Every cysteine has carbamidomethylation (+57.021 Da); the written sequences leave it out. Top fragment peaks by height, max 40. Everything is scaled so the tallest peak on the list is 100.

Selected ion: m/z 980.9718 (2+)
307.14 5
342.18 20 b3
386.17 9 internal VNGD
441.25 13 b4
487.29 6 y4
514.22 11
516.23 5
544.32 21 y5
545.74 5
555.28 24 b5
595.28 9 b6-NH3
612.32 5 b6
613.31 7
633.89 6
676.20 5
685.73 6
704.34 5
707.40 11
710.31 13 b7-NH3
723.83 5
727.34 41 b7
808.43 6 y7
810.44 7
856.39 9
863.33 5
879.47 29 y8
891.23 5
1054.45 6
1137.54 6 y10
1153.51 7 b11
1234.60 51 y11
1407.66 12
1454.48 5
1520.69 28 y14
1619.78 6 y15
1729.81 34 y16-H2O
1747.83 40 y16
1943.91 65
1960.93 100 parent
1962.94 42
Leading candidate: NVQVNGDPEEATYGNVVR - confident
Elemental formula: C82H129N25O31
Mass error: +0.2 ppm
Share of listed intensity explained: 68%
Bond coverage: 11 of 17
Protein match: Complement factor H (A0A8C9YDB2)
Protein positions: 161-178
Precursor neutral mass: 1959.929 Da
Stretches of unproven order: N1-V2, T12-Y13, N15-R18

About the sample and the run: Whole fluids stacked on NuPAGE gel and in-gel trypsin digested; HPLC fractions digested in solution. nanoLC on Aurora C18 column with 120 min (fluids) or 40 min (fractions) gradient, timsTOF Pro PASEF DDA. Proteolytic enzyme: trypsin. Instrument of acquisition: timsTOF Pro.